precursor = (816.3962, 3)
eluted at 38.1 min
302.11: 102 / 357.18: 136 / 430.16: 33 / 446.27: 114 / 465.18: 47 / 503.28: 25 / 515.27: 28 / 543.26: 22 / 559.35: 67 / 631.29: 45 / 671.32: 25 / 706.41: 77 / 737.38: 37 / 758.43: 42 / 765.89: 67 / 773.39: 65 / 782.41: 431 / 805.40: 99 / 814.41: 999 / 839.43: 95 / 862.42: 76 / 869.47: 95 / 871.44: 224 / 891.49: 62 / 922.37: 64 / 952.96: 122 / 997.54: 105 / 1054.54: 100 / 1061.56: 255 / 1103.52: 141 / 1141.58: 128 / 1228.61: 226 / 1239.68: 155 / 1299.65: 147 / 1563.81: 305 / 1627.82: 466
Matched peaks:
- 357.18: b(3)
- 446.27: y(4)
- 465.18: int. DWY
- 543.26: b(4)
- 559.35: y(5)
- 631.29: int. PGSM[Oxidation]GK[Carbamidomethyl]
- 706.41: y(6)
- 737.38: y(12)^2
- 765.89: y(13)^2
- 782.41: y(14)-CH4SO^2
- 805.40: y(14)-H2O^2
- 814.41: y(14)^2
- 839.43: y(15)-CH4SO^2
- 862.42: y(15)-H2O^2
- 869.47: y(7)
- 871.44: y(15)^2
- 952.96: y(16)^2
- 997.54: y(8)
- 1103.52: y(18)^2
- 1239.68: y(10)
- 1563.81: y(14)-CH4SO
- 1627.82: y(14)
Suggested sequence: LQDWYNPGSM[Oxidation]GK[Carbamidomethyl]QYFLGLEK
How sure: 70%
Also possible: something else [30%]
Observed mass: 2446.167 Da

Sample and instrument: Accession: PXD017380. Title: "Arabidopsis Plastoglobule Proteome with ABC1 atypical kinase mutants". Derived from Arabidopsis thaliana. Sample conditions: strain: Col-0; time: 2.5 weeks growth; medium: soil, 16 hour photoperiod. Digestion: trypsin. Instrument | Q Exactive.